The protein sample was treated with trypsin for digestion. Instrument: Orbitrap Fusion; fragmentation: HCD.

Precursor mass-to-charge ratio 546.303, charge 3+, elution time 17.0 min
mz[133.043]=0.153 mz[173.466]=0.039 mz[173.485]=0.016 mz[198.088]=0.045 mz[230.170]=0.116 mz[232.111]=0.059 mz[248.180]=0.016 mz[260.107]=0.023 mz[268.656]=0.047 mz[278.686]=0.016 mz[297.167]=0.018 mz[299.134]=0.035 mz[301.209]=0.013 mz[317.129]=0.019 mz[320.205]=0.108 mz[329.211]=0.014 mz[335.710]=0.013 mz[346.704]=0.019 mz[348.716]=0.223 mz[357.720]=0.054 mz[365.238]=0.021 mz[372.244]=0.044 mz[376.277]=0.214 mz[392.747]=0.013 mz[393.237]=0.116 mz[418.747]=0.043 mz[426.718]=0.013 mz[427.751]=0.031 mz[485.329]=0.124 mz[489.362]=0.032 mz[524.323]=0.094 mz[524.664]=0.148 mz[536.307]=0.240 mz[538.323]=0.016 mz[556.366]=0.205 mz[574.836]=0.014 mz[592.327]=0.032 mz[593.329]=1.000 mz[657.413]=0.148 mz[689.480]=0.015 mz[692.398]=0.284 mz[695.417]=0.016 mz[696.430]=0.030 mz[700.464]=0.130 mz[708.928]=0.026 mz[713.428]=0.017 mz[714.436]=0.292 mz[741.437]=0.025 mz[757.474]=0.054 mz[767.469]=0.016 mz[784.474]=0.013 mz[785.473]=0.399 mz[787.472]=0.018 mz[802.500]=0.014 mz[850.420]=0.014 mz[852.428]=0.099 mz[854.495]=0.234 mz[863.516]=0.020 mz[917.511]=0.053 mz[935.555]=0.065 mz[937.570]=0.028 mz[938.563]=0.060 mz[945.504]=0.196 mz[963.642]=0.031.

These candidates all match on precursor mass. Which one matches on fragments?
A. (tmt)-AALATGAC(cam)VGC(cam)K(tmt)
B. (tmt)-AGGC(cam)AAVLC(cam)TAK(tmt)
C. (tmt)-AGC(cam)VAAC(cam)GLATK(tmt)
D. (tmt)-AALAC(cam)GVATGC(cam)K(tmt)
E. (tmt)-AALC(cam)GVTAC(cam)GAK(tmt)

A

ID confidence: 99%
Fragment assignments: y1 at 376.277, y2 at 536.307, y2^2 at 268.656, y3 at 593.329, y3^2 at 297.167, y4 at 692.398, y4^2 at 346.704, y5 at 852.428, y5^2 at 426.718, b1 at 301.209, b2 at 372.244, b3 at 485.329, b4 at 556.366, b5 at 657.413, b6 at 714.436, b7 at 785.473, b8 at 945.504, b6-H2O at 696.430, b7-H2O at 767.469, a7 at 757.474, a8 at 917.511, int(C(cam)V-CO) at 232.111, int(C(cam)V) at 260.107, int(C(cam)VG) at 317.129, imm C(cam) at 133.043, whole tag at 230.170